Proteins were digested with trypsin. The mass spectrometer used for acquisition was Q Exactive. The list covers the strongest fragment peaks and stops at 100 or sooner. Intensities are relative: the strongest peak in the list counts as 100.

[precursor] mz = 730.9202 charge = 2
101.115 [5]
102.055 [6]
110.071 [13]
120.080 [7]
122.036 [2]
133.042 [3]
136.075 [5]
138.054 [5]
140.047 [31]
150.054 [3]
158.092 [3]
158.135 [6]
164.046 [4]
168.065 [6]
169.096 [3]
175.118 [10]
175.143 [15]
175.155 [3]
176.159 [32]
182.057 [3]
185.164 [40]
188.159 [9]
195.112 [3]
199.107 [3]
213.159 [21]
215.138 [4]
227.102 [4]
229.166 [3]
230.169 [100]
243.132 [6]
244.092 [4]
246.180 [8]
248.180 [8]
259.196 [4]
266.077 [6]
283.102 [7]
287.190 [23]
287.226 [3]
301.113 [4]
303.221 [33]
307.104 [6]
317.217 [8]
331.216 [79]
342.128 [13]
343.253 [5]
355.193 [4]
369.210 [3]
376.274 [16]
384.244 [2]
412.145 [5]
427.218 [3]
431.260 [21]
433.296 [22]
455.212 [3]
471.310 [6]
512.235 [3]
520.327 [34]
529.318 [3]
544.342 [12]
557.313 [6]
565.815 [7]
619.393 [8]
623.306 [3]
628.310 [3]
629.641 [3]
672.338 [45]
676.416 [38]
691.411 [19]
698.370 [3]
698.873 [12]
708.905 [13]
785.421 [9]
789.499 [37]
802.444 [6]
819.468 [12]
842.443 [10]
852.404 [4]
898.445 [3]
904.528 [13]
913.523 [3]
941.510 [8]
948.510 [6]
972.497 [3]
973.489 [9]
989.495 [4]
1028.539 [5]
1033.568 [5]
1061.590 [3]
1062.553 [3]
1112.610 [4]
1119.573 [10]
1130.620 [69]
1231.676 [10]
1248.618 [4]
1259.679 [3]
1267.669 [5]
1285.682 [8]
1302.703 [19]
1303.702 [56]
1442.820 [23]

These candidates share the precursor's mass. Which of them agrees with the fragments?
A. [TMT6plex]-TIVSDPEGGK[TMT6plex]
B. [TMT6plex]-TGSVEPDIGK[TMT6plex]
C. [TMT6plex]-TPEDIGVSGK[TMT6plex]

C.

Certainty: 0.99
Peak assignments: 376.274 = y1, 433.296 = y2, 520.327 = y3, 619.393 = y4, 676.416 = y5, 789.499 = y6, 904.528 = y7, 1033.568 = y8, 1130.620 = y9, 565.815 = y9²⁺, 331.216 = b1, 557.313 = b3, 672.338 = b4, 785.421 = b5, 842.443 = b6, 941.510 = b7, 1028.539 = b8, 1112.610 = y9-H2O, 303.221 = a1, 529.318 = a3, 342.128 = internal PED, 455.212 = internal PEDI, 512.235 = internal PEDIG, 102.055 = imm(E), 230.169 = whole tag